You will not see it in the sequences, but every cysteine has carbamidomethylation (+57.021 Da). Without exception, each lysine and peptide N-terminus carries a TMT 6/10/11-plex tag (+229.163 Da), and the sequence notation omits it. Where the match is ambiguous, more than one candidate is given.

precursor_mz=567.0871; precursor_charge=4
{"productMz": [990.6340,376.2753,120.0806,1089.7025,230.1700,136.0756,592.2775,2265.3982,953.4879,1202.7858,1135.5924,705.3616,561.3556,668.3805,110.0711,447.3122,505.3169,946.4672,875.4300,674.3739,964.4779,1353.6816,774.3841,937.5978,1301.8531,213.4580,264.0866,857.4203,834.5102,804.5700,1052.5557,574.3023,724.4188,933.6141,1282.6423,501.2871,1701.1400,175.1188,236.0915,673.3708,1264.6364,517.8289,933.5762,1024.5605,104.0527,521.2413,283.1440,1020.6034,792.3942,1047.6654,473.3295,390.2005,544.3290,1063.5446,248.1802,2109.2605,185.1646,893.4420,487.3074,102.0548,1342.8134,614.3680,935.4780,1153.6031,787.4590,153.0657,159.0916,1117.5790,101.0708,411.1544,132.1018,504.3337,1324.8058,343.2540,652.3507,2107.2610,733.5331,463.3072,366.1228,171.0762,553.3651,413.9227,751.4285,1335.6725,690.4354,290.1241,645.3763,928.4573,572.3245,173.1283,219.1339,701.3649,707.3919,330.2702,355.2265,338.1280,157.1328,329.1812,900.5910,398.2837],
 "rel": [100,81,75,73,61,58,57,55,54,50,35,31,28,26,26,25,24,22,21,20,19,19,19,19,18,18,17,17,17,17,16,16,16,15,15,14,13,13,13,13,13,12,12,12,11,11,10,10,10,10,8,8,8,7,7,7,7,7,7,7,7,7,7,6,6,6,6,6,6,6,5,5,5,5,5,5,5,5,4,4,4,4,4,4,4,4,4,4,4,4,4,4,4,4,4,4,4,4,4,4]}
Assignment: CMALSTAVLVGEAKK (99%)
PTMs: only the fixed ones; Monoisotopic mass: 2264.3205 Da; Precursor mass error: -0.5 ppm; Species: Homo sapiens
Matched peaks:
m/z 990.6340: y5
m/z 376.2753: y1
m/z 1089.7025: y6
m/z 230.1700: cleaved tag
m/z 592.2775: b3
m/z 1202.7858: y7
m/z 705.3616: b4
m/z 946.4672: b7-H2O
m/z 875.4300: b6-H2O
m/z 964.4779: b7
m/z 774.3841: b5-H2O
m/z 1301.8531: y8
m/z 804.5700: y3
m/z 933.6141: y4
m/z 104.0527: Imm-M
m/z 521.2413: b2
m/z 792.3942: b5
m/z 390.2005: b1
m/z 1063.5446: b8
m/z 893.4420: b6
m/z 487.3074: y5-NH3²⁺
m/z 102.0548: Imm-E
m/z 733.5331: y2

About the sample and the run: Sample from Homo sapiens. Conditions of this sample: material: esophageal biopsy; multiplexed: Barrett's esophagus, paired adjacent normal and non-Barrett's control biopsies. Cleaved with trypsin. Data were collected on Q Exactive HF-X. The peak lists were processed by MaxQuant, which moves fragments of known charge to their 1+ m/z.